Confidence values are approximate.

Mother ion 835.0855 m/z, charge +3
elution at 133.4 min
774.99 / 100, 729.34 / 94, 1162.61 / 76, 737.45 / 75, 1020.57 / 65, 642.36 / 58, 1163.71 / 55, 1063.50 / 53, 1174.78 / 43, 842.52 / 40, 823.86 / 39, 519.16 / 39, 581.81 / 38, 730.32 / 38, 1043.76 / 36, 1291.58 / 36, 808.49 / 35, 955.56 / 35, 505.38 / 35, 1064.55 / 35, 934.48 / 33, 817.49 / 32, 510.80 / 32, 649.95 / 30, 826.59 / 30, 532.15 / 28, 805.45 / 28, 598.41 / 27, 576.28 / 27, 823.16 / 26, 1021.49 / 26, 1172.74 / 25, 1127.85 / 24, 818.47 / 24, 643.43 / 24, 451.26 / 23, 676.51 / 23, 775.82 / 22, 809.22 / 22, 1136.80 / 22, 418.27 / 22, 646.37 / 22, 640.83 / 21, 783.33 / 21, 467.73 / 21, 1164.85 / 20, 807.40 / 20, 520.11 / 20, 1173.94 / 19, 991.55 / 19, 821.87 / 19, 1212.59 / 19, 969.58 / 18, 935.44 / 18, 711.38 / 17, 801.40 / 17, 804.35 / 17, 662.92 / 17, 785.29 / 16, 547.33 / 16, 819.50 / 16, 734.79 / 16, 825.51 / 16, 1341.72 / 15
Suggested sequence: (+304.21)-IEEEEEVEQELLSHSWGR
Posterior probability: 0.99
Precursor mass error: +5.9 ppm; Explained intensity: 47%; Cleavages seen: 14 of 17; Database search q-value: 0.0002; Precursor neutral mass: 2502.235 Da; Order not fixed by the main ion series: I1-E2, Q9-E10, G17-R18
Peak assignments:
418.27: y3+
505.38: y4+
547.33: b2+
642.36: y5+
643.43: y5+ isotope
676.51: b3+
711.38: y6-H2O+
729.34: y6+
730.32: y6+ isotope
774.99: b10++
785.29: y13++
805.45: b4+
842.52: y7+
934.48: b5+
935.44: b5+ isotope
955.56: y8+
1043.76: b15++ or y17++
1063.50: b6+
1064.55: b6+ isotope
1136.80: b16++
1162.61: b7+
1163.71: b7+ isotope
1212.59: y10+
1291.58: b8+
1341.72: y11+

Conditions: The sample material stems from Homo sapiens. Conditions of this sample: strain: HEK293A; material: cells; extract: streptavidin pulldown of biotinylated proteins; multiplexed conditions: Galphaq(Q209L)-TurboID, Galphaq(wild type)-TurboID, TurboID-CaaX control. The proteins underwent trypsin digestion. The instrument in this experiment was Orbitrap Fusion; ions were fragmented by CID. The fragment scans are low resolution (about ±0.5 m/z).